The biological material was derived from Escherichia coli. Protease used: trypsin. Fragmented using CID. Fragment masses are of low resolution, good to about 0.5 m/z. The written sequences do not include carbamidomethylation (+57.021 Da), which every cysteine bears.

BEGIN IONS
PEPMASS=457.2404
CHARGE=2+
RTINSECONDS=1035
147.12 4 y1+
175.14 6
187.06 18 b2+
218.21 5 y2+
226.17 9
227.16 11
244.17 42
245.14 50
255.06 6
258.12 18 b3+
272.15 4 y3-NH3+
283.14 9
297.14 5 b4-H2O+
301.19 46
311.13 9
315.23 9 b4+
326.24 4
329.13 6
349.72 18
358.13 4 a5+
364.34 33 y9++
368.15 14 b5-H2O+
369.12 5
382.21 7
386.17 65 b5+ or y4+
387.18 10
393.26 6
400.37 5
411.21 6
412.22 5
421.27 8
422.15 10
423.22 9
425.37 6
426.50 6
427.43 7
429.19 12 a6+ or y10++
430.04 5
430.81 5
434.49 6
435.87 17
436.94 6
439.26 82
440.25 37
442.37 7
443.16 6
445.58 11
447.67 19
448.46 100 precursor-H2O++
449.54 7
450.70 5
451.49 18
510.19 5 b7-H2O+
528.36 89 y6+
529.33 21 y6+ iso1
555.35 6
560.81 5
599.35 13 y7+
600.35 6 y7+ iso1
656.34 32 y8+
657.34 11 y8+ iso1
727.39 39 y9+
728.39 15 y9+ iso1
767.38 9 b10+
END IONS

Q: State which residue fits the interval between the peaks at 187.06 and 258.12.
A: Spacing 71.06 -> alanine (A), residue mass 71.04.

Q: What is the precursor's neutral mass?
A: Subtract 1.00728 from the m/z and multiply the result by 2: 912.466 Da.

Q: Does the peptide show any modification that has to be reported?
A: No.

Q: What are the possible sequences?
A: GEAGAAAPAAK 99%

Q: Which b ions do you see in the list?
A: b2, b3, b4 and b10.

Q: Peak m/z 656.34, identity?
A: It is y8+ at m/z 656.34: the last 8 residues (GAAAPAAK), charge 1+.

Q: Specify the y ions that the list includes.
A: y1, y2, y6, y7, y8 and y9.